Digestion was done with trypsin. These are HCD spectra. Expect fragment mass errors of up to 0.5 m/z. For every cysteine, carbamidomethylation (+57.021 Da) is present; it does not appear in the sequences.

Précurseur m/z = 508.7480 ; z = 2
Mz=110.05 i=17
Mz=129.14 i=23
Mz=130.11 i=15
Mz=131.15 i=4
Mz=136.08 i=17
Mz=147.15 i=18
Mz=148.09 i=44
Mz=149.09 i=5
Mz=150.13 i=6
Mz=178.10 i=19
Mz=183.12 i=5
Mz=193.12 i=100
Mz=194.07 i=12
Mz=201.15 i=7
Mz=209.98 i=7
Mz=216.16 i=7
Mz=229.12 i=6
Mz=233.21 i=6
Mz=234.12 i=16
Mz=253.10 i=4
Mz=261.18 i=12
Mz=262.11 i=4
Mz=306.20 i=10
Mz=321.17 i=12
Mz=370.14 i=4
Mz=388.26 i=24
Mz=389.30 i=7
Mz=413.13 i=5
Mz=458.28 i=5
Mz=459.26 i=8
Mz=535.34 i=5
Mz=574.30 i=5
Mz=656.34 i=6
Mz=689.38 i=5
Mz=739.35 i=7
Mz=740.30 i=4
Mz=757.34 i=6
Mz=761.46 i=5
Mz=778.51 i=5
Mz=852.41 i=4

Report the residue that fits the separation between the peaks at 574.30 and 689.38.
Measured gap 115.08 versus residue mass 115.03: a match to aspartate (D).

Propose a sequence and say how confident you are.
LDVDDAPGSK
Match confidence: 99%

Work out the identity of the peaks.
y1 147.15; y2 234.12; y4 388.26; y5 459.26; y6 574.30; y7 689.38; b2 229.12; y1-18 129.14; y2-18 216.16; y4-18 370.14; b9-18 852.41; a2 201.15; y4 13C 389.30

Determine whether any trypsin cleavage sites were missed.
No site was missed.